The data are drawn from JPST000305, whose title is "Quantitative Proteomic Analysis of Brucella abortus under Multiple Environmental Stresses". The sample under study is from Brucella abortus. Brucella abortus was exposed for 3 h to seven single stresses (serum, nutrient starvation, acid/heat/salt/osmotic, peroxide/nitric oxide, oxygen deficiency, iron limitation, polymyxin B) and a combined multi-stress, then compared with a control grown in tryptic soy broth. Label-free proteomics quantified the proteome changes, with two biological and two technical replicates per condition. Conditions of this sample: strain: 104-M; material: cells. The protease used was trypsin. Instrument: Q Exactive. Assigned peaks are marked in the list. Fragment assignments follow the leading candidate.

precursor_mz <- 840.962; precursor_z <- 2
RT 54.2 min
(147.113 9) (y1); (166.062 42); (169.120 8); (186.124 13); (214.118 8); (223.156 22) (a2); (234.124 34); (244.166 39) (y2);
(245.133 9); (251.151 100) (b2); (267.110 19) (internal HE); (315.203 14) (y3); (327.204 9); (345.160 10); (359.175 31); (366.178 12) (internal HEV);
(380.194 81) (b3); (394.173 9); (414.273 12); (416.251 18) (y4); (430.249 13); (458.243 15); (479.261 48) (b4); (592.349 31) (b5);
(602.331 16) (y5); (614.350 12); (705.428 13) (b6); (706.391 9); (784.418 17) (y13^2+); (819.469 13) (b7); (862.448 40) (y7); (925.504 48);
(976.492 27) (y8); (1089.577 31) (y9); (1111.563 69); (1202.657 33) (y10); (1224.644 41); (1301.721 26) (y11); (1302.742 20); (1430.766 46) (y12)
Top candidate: IHEVILNPYWTAPK
Est. probability: 0.99
Close rivals: nothing close
Backbone bonds with an ion: 12 of 13 | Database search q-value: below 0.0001 | Species: Brucella abortus
Likely co-fragmented peptide: IMNVIGEPVDEAGPIK, charge 2, m/z 841.45; its peaks: b2 245.133, b3 359.175, y4 414.273, b4 458.243, y6 614.350, y9 925.504, y11 1111.563, y12 1224.644